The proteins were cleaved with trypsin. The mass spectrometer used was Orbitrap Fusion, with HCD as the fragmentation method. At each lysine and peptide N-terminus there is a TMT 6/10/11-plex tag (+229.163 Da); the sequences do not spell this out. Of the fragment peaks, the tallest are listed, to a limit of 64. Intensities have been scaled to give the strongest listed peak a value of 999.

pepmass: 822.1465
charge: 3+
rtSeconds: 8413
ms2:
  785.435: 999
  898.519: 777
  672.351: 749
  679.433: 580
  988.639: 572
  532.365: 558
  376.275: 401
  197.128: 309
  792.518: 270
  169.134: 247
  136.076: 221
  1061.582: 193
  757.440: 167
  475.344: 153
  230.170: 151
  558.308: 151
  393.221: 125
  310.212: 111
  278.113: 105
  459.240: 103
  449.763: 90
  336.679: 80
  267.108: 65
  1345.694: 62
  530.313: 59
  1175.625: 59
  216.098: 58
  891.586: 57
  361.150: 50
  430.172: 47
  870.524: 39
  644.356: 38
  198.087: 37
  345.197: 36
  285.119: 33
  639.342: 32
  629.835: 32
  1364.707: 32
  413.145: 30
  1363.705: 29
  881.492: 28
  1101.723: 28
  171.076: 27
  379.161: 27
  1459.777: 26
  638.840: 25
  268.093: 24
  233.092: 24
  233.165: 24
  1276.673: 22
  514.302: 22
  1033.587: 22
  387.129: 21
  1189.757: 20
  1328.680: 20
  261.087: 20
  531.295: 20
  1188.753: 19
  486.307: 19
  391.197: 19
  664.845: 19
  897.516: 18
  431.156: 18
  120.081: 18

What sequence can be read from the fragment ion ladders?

The precursor has m/z 822.1465 and charge 3+, which gives a neutral mass of 2463.418 Da.

Series: y; read from: C-terminus; start: water plus a proton (19.018):
y1 376.275: +357.257 = K(+229.16)
y2 475.344: +99.069 = V
y3 532.365: +57.021 = G
y4 679.433: +147.068 = F
y5 792.518: +113.085 = L/I
y6 891.586: +99.068 = V
y7 988.639: +97.053 = P
y8 1101.723: +113.084 = L/I
y9 1188.753: +87.030 = S
What remains between the final y ion and the whole peptide (MH+)? 1275.67 = an open gap

b-ion ladder, read starting at the N-terminus, from a single proton (1.007):
b1 345.197: +344.190 = D with the terminal +229.16
b2 459.240: +114.043 = N
b3 558.308: +99.068 = V
b4 672.351: +114.043 = N
b5 785.435: +113.084 = L/I
b6 898.519: +113.084 = L/I
b7 1061.582: +163.063 = Y
b8 1175.625: +114.043 = N
b9 1276.673: +101.048 = T
b10 1363.705: +87.032 = S

For the matched peptide, DNVNIIYNTSLPVIFGVK, the calculated mass is 2463.414 Da. Caveat: nothing in these steps tells L from I.

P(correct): 99%
Peak annotations:
immonium F: 120.081
immonium Y: 136.076
int. PV-28: 169.134
int. PV: 197.128
int. NT-18: 198.087
int. NT: 216.098
tag ion: 230.170
int. YN: 278.113
int. LPV: 310.212
b1: 345.197
int. YNT-18: 361.150
y1: 376.275
int. YNT: 379.161
int. IYN: 391.197
b2: 459.240
y2: 475.344
y7-17^2+: 486.307
int. PVIFG: 514.302
a3: 530.313
y3: 532.365
b3: 558.308
a4: 644.356
b4: 672.351
y4: 679.433
a5: 757.440
b5: 785.435
y5: 792.518
a6: 870.524
b6-17: 881.492
y6: 891.586
b6: 898.519
y7: 988.639
a7: 1033.587
b7: 1061.582
y8: 1101.723
b8: 1175.625
y9: 1188.753
y9 isotope: 1189.757
b9: 1276.673
b10-18: 1345.694
b10: 1363.705
b10 isotope: 1364.707